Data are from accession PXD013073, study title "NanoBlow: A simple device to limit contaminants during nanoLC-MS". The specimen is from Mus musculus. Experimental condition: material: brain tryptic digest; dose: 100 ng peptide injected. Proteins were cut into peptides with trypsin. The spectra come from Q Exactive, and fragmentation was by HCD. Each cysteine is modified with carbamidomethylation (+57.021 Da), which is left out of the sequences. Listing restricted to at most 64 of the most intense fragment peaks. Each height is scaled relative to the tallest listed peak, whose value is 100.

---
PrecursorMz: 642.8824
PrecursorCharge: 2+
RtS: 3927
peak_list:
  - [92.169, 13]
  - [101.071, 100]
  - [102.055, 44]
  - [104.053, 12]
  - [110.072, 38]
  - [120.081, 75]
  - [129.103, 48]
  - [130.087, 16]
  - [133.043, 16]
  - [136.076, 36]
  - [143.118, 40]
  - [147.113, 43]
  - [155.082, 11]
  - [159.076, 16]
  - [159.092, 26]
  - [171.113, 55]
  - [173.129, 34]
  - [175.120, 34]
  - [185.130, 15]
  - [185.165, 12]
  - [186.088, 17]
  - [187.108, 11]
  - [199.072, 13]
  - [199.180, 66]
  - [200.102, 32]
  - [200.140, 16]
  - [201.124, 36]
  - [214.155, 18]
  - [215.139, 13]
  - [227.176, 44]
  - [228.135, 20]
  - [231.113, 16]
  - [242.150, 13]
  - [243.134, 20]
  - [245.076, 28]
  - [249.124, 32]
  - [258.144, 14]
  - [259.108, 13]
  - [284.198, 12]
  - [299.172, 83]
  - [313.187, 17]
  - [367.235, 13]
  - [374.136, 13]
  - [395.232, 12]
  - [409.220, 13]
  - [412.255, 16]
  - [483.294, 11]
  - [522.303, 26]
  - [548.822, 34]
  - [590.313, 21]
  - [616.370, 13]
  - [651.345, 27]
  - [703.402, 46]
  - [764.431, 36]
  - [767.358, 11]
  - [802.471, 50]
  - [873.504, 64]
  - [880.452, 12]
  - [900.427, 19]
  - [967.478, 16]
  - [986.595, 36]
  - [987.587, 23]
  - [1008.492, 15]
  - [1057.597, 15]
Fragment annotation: 147.113 (y1 +K); 590.313 (y5); 703.402 (y6 +I); 802.471 (y7 +V); 873.504 (y8 +A); 986.595 (y9 +L); 171.113 (b2 +VA); 299.172 (b3 +Q); 412.255 (b4 +L); 483.294 (b5 +A); 129.103 (y1-H2O); 130.087 (y1-NH3); 258.144 (y2-H2O); 548.822 (y10-H2O^2+); 395.232 (b4-NH3); 143.118 (a2); 284.198 (int LAV); 313.187 (int AQL); 101.071 (imm. Q); 102.055 (imm. E)
Match: VAQLAVINSLEK
Assignment confidence: 99%
Modifications: none; Molecular formula: C57H101N15O18; Calculated monoisotopic mass: 1283.7449 Da; Error: +4.2 ppm; Share of listed intensity explained: 43%; Bonds covered: 7 of 11; Source protein: Neurofibromin (Nf1, Q04690); Organism: Mus musculus; Measured neutral mass: 1283.750 Da
Further peaks fit a co-eluting peptide: EFDEIELAYR [z=2] - 175.120 (y1); 409.220 (y3); 522.303 (y4); 651.345 (y5); 764.431 (y6)